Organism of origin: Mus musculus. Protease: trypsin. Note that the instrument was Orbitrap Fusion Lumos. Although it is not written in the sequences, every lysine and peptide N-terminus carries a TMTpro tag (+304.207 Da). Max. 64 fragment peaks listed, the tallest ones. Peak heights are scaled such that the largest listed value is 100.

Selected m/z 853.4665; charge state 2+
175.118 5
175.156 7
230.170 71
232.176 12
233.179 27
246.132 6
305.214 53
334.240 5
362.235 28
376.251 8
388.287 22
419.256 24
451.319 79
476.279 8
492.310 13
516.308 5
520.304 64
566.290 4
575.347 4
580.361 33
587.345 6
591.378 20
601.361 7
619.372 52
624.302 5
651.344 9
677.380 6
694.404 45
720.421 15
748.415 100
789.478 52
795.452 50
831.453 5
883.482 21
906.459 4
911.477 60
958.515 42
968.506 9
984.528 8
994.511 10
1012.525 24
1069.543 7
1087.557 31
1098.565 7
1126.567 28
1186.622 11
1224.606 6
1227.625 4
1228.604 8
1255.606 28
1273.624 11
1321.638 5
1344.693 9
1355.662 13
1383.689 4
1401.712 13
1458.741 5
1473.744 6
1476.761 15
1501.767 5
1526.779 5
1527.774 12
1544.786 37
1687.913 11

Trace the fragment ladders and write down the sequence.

Precursor (2+) at m/z 853.4665: neutral mass 1704.918 Da.

With water plus a proton (19.018) as the starting point, the y ladder from the C-terminus reads:
y1 451.319: +432.301 = K(+304.21)
y2 580.361: +129.042 = E
y3 694.404: +114.043 = N
y4 795.452: +101.048 = T
y5 958.515: +163.063 = Y
y6 1087.557: +129.042 = E
y7 1186.622: +99.065 = V
y9 1344.693: +158.071 = a gap that may be A + S, or G + T (this step gives no order)
From: last y ion; to: whole peptide (MH+); difference: 361.23 = G with the terminal +304.21

b series read N-terminus first; origin at a proton (1.007):
b1 362.235: +361.228 = G with the terminal +304.21
b2 419.256: +57.021 = G
b3 520.304: +101.048 = T
b4 619.372: +99.068 = V
b5 748.415: +129.043 = E
b6 911.477: +163.062 = Y
b7 1012.525: +101.048 = T
b8 1126.567: +114.042 = N
b9 1255.606: +129.039 = E
Step from the last b ion to MH+ less water: 432.31 = K(+304.21)

Peptide match GGTVEYTNEK; calc. mass 1704.918 Da.

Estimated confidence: very strong, 99%
Fragment annotation: whole tag at 305.214, a_1 at 334.240, b_1 at 362.235, b_2 at 419.256, y_1 at 451.319, a_3 at 492.310, b_3 at 520.304, y_2 at 580.361, a_4 at 591.378, b_4-H2O at 601.361, b_4 at 619.372, y_3-NH3 at 677.380, y_3 at 694.404, a_5 at 720.421, b_5 at 748.415, y_4 at 795.452, a_6 at 883.482, b_6 at 911.477, y_5 at 958.515, a_7 at 984.528, b_7-H2O at 994.511, b_7 at 1012.525, y_6-H2O at 1069.543, y_6 at 1087.557, b_8 at 1126.567, y_7 at 1186.622, b_9 at 1255.606, y_9 at 1344.693